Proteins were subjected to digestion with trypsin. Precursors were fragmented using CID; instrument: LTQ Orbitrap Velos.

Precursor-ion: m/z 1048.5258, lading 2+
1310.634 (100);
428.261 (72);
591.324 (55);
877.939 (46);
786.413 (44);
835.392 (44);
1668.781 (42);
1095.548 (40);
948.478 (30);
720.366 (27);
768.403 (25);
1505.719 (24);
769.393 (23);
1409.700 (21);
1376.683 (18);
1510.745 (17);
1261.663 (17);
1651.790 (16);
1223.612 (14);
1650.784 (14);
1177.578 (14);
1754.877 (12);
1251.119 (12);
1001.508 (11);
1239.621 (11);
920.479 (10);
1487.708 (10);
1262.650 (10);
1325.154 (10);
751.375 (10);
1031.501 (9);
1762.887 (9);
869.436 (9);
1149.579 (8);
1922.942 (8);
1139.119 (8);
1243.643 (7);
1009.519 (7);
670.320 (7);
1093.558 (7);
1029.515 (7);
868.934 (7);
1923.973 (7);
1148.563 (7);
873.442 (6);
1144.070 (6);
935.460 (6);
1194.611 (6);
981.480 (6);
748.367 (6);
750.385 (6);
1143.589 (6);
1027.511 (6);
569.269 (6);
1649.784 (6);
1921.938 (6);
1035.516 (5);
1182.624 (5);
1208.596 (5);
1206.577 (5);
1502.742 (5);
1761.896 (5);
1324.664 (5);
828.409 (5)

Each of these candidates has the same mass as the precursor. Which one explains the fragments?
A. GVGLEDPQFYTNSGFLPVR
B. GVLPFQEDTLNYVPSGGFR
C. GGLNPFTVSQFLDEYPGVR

C, that is, GGLNPFTVSQFLDEYPGVR.

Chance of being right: 99%
Ions assigned: 428.261 [y4], 591.324 [y5], 720.366 [y6], 835.392 [y7], 948.478 [y8], 1095.548 [y9], 1223.612 [y10], 1310.634 [y11], 1409.700 [y12], 1510.745 [y13], 1754.877 [y15], 877.939 [y15^2], 786.413 [b8], 873.442 [b9], 1001.508 [b10], 1148.563 [b11], 1261.663 [b12], 1376.683 [b13], 1505.719 [b14], 1668.781 [b15], 1921.938 [b18], 1206.577 [y10-NH3], 868.934 [y15-H2O^2], 869.436 [y15-NH3^2], 569.269 [b6-NH3], 670.320 [b7-NH3], 768.403 [b8-H2O], 769.393 [b8-NH3], 1243.643 [b12-H2O], 1487.708 [b14-H2O], 1650.784 [b15-H2O], 1651.790 [b15-H2O M+1], 1922.942 [b18 M+1]